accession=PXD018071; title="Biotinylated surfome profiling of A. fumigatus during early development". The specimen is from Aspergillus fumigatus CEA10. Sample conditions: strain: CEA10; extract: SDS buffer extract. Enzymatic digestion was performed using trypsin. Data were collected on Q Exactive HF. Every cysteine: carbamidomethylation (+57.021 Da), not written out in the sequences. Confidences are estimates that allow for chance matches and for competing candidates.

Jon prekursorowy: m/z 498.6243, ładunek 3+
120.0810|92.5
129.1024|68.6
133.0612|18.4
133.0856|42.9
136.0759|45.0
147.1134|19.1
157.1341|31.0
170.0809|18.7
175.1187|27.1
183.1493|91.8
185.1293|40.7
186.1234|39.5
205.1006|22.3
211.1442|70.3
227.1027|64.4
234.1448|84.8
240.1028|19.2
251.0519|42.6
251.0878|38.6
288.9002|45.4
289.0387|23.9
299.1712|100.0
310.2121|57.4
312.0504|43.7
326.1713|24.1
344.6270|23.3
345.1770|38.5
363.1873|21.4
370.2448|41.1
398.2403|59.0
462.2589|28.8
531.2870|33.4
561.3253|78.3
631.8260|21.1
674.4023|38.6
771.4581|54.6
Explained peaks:
y(1) +K 147.1134
y(2) +S 234.1448
y(3) +E 363.1873
y(4) +V 462.2589
y(5) +V 561.3253
y(6) +L 674.4023
y(7) +P 771.4581
b(2) +IA 185.1293
b(3) +N 299.1712
b(4) +V 398.2403
y(1)-H2O 129.1024
y(3)-H2O 345.1770
a(2) 157.1341
a(4) 370.2448
int VPL 310.2121
int VPE 326.1713
Possible peptides:
1. IANVPEVPLVVESK (99%)
Modifications: none
Formula: C68H116N16O21
Calculated monoisotopic mass: 1492.8501 Da
Share of listed intensity explained: 49%
Protein match: Large ribosomal subunit protein uL4 C-terminal domain-containing protein (KXV57_006078, A0A229XRB6)
Protein positions: 143-156
Organism: Aspergillus fumigatus
Measured neutral mass: 1492.851 Da
Residues whose order the peaks leave open: I1-A2, P5-V7